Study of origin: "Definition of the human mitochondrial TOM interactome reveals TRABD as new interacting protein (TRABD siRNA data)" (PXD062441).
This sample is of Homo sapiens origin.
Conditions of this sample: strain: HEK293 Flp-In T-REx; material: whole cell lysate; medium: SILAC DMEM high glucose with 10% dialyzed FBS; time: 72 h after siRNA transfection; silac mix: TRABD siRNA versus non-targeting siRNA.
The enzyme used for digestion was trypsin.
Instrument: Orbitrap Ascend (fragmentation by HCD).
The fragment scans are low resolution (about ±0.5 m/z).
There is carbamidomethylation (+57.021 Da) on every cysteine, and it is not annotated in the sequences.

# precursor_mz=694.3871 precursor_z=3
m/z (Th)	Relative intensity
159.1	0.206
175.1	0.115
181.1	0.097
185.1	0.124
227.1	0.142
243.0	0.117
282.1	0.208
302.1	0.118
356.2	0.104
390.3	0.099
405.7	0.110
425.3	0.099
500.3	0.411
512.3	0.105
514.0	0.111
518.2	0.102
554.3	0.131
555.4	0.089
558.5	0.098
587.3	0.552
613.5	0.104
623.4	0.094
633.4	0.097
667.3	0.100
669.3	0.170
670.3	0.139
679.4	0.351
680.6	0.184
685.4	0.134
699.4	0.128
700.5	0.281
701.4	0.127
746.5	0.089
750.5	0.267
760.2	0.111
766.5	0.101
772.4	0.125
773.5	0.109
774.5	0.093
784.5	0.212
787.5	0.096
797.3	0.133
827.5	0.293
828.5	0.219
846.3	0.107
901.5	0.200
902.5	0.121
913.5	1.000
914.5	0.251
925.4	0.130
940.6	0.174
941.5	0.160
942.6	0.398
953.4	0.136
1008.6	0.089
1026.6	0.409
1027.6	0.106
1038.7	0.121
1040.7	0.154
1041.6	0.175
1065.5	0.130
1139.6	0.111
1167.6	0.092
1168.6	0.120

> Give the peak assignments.
y2: 302.1
y4: 500.3
b9^2+: 514.0
y5: 587.3
b6: 685.4
y6: 700.5
y6 13C: 701.4
b7-H2O: 766.5
b7: 784.5
y7: 828.5
b8: 913.5
b8 13C: 914.5
y8: 942.6
b9-H2O: 1008.6
b9: 1026.6
b9 13C: 1027.6
b10: 1139.6

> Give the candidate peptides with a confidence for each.
#1 FLSHSLVELLNQISPTFK[Label:13C(6)15N(2)] (99%)

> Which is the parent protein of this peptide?
Clustered mitochondria protein homolog (CLUH, O75153), residues 277 to 294.

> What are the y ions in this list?
y2, y4, y5, y6, y7 and y8.

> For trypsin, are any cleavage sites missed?
No site was missed.